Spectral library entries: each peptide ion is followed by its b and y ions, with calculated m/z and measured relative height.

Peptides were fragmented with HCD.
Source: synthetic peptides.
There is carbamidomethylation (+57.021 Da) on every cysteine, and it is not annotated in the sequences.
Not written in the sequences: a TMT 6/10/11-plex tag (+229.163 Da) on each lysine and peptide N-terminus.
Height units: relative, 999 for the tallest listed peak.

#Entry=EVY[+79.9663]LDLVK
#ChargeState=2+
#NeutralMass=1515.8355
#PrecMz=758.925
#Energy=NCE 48
mass/charge    INTENSITY      Ion
--------------------------------------------
359.213        999            b1
376.276        779            y1
458.281        450            b2
475.344        200            y2
588.428        220            y3
701.311        230            b3
703.455        80             y4
814.395        70             b4
816.539        40             y5
929.422        380            b5
1042.506       40             b6
$$$$

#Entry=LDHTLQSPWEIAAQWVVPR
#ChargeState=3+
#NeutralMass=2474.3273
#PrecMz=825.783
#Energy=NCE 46
mass/charge    INTENSITY      Ion
--------------------------------------------
175.119        230            y1
272.172        290            y2
298.174        360            b3^2
343.254        210            b1
348.698        320            b4^2
371.240        100            y3
405.240        60             b5^2
458.281        999            b2
469.269        60             b6^2
470.309        80             y4
512.785        20             b7^2
595.340        420            b3
656.388        90             y5
696.388        260            b4
784.446        60             y6
809.472        130            b5
855.484        120            y7
926.521        170            y8
937.530        90             b6
1024.562       30             b7
1039.605       110            y9
1168.647       70             y10
1354.727       20             y11
1451.779       40             y12
$$$$

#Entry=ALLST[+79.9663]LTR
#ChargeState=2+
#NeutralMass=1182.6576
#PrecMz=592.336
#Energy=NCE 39
mass/charge    INTENSITY      Ion
--------------------------------------------
175.119        999            y1
276.167        150            y2
301.207        629            b1
389.251        340            y3
414.291        799            b2
527.375        909            b3
614.407        150            b4
$$$$

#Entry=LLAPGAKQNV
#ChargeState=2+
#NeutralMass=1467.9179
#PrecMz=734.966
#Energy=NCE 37
mass/charge    INTENSITY      Ion
--------------------------------------------
343.254        949            b1
456.338        899            b2
471.782        130            y7^2
527.375        759            b3
555.376        150            b7^2
619.405        140            b8^2
676.427        160            b9^2
681.450        50             b5
717.446        120            y4
752.487        70             b6
788.483        90             y5
845.504        80             y6
942.557        999            y7
1013.594       310            y8
1126.678       240            y9
$$$$